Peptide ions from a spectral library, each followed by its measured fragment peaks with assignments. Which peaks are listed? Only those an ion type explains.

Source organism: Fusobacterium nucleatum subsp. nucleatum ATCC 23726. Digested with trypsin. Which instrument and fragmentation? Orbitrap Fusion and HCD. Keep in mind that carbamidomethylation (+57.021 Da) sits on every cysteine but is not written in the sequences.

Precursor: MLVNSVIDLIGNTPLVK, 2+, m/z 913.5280
147.113 8 y1
183.150 8 int PL-CO
201.124 7 int ID-CO
202.083 10 int NS
211.145 22 int PL
213.161 7 int LV
214.120 11 int VN
217.138 90 a2
229.119 8 int ID
245.133 71 b2
246.182 21 y2
273.121 7 int GNT
283.141 30 int VNS-H2O
301.152 28 int VNS
310.214 16 int PLV
342.204 12 int IDL
344.202 17 b3
414.235 8 int LVNS
456.320 100 y4
527.267 12 b5-H2O
545.278 10 b5
557.369 17 y5
671.413 10 y6
728.434 55 y7
841.519 24 y8
954.603 16 y9
1069.630 26 y10
1182.714 27 y11
Estimated confidence: 99%

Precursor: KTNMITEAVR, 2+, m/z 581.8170
175.119 62 y1
230.151 9 b2
327.167 11 b3-NH3
345.225 21 y3
347.140 11 int TNM
474.268 9 y4
575.317 53 y5
688.401 52 y6
819.441 33 y7
916.460 9 y8-NH3
933.485 76 y8
1016.522 11 y9-H2O
1034.532 100 y9
Estimated confidence: 99%

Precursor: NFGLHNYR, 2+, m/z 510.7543
110.071 51 imm. H
120.081 100 imm. F
136.076 24 imm. Y
175.119 80 y1
234.124 61 a2
252.110 15 int HN
262.119 34 b2
295.146 47 y4²⁺
319.141 19 b3
338.183 18 y2
380.200 16 y6²⁺
452.226 43 y3
589.285 73 y4
702.369 24 y5
759.391 95 y6
Estimated confidence: 99%

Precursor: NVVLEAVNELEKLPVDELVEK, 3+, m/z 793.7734
185.165 10 int VL-CO
186.124 100 a2
213.160 11 int VL
214.119 55 b2
243.135 11 int LE
244.093 8 int NE
258.146 13 y2-H2O
276.156 12 y2
312.156 9 int PVD
313.188 28 b3
314.172 11 int LEA
342.203 9 int VLE
343.162 4 int VNE
357.178 7 int NEL
358.162 5 int DEL
375.225 10 y3
413.241 10 int VLEA
414.200 5 int EAVN
441.199 13 int PVDE
486.221 5 int NELE
488.310 7 y4
554.284 15 int PVDEL
617.353 9 y5
653.353 9 int PVDELV
732.380 7 y6
928.501 48 y8
1041.586 13 y9
1169.680 10 y10
1298.724 9 y11
1411.808 6 y12
Estimated confidence: 99%

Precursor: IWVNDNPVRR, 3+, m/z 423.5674
158.092 10 y1-NH3
159.092 72 imm. W
175.119 100 y1
197.129 14 int PV
230.077 10 int ND
255.661 9 y4-NH3²⁺
264.175 22 y4²⁺
272.176 21 a2
312.683 16 y5-NH3²⁺
321.196 71 y5²⁺
371.241 12 a3
378.710 8 y6²⁺
435.731 20 y7²⁺
485.267 43 y8²⁺
510.316 27 y4-NH3
527.343 14 y4
578.306 20 y9²⁺
624.359 19 y5-NH3
739.387 10 y6-NH3
853.429 20 y7-NH3
Estimated confidence: 99%